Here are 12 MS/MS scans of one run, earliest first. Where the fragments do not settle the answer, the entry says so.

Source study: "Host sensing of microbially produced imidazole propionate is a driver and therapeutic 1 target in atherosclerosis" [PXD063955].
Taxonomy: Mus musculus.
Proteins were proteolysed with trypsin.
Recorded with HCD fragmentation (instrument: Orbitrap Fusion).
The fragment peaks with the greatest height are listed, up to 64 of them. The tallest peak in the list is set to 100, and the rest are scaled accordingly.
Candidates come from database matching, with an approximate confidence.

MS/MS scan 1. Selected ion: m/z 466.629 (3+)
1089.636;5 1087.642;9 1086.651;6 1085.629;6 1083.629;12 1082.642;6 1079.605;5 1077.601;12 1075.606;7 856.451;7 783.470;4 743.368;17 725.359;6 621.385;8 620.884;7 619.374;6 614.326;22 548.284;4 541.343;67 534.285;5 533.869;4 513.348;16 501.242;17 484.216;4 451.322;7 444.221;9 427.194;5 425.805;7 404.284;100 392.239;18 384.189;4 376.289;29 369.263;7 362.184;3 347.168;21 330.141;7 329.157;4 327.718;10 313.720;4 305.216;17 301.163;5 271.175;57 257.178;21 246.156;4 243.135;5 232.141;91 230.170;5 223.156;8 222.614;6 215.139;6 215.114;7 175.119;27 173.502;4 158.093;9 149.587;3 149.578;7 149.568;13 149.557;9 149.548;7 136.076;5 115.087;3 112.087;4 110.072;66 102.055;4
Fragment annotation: -
Assignment: no reliable match
Part of the spectrum fits: [TMTpro]-VHIEIGPDGR, 3+, precursor 466.27. Ions: y1 175.119, y2 232.141, y3 347.168, y4 444.221, y5 501.242, b2 541.343, y6 614.326, y7 743.368, b4 783.470, y8 856.451

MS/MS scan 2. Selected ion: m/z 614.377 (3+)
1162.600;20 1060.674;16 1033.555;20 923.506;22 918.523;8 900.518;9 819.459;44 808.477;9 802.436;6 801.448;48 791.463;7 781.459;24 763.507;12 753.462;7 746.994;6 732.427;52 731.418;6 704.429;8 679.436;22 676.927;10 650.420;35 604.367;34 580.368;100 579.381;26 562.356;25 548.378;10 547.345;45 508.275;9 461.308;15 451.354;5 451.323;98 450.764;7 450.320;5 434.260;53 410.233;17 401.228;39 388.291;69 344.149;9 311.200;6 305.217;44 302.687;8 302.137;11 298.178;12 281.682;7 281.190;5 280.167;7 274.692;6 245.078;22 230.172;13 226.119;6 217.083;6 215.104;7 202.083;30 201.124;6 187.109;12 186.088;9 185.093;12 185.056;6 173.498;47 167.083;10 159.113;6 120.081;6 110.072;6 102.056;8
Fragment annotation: -
Assignment: unassigned
Part of the spectrum fits: [TMTpro]-EIGQSVDEVEK[TMTpro], 3+, precursor 614.34. Ions: y1 451.323, b2 547.345, b3 604.367, y3 679.436, y4 808.477, b6 918.523, y5 923.506, b7 1033.555

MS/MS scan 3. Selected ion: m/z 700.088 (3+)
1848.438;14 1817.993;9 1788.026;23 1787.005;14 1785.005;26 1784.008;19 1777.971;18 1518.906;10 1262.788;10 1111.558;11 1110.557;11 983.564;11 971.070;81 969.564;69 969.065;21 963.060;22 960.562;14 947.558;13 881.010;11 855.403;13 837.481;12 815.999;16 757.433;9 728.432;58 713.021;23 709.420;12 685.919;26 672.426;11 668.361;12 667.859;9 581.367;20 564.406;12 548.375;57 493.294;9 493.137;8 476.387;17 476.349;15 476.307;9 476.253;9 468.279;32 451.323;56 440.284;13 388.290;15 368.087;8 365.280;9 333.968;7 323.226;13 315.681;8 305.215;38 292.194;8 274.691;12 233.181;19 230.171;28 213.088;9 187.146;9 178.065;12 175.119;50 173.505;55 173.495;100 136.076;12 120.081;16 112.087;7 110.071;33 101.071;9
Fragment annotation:
- imm Q, 101.071
- imm R-NH3, 112.087
- imm Y, 136.076
- y1, 175.119
- tag ion, 305.215
- a1, 440.284
- b1, 468.279
- b2, 581.367
- b6++, 685.919
- b3, 709.420
- y6, 728.432
- y11++, 815.999
- b4, 837.481
Assignment: [TMTpro]-YIQQTK[TMTpro]PLTLER
Estimated confidence: favoured

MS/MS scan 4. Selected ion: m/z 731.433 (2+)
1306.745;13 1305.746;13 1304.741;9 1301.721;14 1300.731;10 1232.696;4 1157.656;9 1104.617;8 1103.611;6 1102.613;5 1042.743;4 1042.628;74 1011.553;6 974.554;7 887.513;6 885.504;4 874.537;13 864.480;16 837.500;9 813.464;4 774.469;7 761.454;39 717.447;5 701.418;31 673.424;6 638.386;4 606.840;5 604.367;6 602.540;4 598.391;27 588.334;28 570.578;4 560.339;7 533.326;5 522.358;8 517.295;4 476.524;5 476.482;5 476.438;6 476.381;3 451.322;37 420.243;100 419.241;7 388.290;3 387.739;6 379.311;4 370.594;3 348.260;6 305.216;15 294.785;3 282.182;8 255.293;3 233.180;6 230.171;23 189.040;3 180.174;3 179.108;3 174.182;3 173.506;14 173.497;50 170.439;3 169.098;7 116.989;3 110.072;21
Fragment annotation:
- tag ion, 305.216
- b1, 420.243
- y1, 451.322
- b2, 533.326
- y2, 598.391
- b5, 864.480
- b6, 1011.553
- y6, 1042.628
Assignment: [TMTpro]-DIIMSFK[TMTpro]
Estimated confidence: outside chance
Probably co-isolated: [TMTpro]-LDALGAEQHLTVDAK[TMTpro], 3+, precursor 730.42. Ions: y2 522.358, b3 604.367, b4 717.447, b5 774.469, y5 837.500, b7 974.554, b8 1102.613

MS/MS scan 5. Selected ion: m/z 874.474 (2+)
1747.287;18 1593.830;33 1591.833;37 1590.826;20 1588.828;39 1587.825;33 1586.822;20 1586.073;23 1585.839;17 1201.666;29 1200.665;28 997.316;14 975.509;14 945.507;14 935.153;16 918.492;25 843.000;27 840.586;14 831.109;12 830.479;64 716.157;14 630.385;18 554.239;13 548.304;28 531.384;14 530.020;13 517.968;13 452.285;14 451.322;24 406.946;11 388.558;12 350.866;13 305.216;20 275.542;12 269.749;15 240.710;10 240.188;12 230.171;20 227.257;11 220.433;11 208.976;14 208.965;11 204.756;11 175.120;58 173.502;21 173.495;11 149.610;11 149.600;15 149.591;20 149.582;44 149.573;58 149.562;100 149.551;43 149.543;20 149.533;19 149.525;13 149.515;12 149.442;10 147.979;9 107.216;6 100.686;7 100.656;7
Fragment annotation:
- y1, 175.120
- tag ion, 305.216
- b2, 548.304
- y8, 830.479
- b6, 918.492
- y9, 945.507
- b7, 975.509
- y12, 1200.665
- y12 M+1, 1201.666
Assignment: [TMTpro]-QDAALDGITVAVDR
Estimated confidence: uncertain

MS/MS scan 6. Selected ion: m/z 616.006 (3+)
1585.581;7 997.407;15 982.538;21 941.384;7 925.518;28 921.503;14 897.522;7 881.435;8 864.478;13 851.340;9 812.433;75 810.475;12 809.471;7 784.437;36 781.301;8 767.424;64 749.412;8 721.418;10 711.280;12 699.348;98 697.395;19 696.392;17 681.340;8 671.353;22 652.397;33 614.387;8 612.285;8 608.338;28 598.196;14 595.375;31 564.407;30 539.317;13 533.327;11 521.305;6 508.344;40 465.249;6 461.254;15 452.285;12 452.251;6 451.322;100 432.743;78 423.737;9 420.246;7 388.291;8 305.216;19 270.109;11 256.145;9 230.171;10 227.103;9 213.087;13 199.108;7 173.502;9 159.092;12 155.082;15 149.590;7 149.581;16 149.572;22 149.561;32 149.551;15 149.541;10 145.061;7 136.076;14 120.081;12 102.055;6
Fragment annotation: -
Assignment: no reliable match

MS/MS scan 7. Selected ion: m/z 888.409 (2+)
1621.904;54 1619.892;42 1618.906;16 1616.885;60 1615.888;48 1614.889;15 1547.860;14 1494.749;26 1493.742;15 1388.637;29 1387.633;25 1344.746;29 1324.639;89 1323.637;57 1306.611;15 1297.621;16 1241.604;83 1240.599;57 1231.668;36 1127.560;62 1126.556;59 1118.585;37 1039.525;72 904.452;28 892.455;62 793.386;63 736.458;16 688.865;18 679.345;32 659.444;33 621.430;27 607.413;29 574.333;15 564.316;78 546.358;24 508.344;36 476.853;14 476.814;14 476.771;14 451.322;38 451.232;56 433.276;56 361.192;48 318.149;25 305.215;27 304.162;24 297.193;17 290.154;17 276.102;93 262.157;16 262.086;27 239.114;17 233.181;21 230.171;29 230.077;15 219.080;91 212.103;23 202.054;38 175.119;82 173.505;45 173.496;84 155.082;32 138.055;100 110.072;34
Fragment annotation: -
Assignment: unknown
Part of the spectrum fits: [TMTpro]-QLLTLSNELSQAR, 2+, precursor 889.01. Ions: y1 175.119, b2 546.358, y5 574.333, b3 659.444, y8 904.452, y10 1118.585, y11 1231.668, y12 1344.746

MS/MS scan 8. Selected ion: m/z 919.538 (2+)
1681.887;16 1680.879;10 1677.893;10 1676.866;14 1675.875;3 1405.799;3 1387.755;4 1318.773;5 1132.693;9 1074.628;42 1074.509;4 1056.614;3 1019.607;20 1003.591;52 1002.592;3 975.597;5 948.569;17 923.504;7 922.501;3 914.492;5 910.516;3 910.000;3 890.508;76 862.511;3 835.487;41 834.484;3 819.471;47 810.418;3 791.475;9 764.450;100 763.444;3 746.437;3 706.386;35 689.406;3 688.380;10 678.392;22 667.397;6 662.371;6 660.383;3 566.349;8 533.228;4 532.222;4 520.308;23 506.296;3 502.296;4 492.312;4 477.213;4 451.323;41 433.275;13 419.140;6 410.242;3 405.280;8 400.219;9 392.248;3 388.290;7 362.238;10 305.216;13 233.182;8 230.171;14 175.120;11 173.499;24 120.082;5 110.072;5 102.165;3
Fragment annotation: -
Assignment: no peptide assigned

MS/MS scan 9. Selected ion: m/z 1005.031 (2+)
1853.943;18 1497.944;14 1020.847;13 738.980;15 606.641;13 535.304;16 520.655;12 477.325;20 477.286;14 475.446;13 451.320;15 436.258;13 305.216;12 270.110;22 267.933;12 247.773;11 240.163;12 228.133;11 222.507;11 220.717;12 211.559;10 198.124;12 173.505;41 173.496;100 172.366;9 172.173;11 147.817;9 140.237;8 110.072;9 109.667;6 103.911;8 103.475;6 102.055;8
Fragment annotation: -
Assignment: not identified

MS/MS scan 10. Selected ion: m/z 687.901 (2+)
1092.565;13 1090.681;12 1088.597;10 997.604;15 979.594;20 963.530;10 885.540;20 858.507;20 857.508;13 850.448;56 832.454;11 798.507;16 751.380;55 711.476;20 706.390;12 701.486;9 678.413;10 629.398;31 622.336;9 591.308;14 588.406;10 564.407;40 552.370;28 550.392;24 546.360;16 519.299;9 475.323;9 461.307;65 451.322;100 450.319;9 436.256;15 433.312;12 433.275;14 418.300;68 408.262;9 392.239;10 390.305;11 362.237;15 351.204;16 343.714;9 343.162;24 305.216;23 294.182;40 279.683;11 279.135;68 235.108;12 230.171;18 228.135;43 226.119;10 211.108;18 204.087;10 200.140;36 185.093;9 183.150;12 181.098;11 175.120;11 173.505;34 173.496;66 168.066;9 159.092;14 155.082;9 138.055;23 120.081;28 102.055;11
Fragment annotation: -
Assignment: unidentified

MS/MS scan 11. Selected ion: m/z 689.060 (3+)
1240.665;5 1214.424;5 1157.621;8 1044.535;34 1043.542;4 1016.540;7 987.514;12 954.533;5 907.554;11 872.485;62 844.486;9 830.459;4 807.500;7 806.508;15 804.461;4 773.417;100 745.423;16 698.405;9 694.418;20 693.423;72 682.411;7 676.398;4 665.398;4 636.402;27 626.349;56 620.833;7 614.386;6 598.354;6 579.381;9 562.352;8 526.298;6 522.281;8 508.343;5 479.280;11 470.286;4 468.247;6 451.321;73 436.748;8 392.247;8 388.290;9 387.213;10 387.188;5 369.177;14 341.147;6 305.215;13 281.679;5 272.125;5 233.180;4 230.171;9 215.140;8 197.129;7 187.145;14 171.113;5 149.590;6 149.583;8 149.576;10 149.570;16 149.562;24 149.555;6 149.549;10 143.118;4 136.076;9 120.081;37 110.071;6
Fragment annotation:
- imm F, 120.081
- imm Y, 136.076
- tag ion, 305.215
- y5++, 436.748
- y1, 451.321
- y2, 614.386
- y8-H2O++, 620.833
- b3-H2O, 676.398
- b3, 694.418
- b4, 807.500
- y5, 872.485
- y8-H2O, 1240.665
Assignment: [TMTpro]-ELFLLIC[Carbamidomethyl]NSGYK[TMTpro]
Estimated confidence: outside chance

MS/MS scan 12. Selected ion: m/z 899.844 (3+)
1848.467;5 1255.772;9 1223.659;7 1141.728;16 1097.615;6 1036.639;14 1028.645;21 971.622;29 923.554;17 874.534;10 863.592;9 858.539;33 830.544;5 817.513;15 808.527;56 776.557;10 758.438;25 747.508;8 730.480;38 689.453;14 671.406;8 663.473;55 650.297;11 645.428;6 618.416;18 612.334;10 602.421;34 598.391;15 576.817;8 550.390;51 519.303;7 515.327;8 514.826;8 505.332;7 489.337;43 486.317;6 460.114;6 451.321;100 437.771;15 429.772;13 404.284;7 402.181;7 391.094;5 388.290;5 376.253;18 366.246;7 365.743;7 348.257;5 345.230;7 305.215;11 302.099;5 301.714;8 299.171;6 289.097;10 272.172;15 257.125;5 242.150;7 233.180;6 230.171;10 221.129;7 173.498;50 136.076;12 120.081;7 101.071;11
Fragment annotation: -
Assignment: not identified
Part of the spectrum fits: [TMTpro]-AILQQLGLNSTC[Carbamidomethyl]DDSILVK[TMTpro], 3+, precursor 899.51. Ions: y1 451.321, b2 489.337, y2 550.390, b3 602.421, y3 663.473, b4 730.480, y4 776.557, b5 858.539, y5 863.592, b6 971.622, b7 1028.645, b8 1141.728, b9 1255.772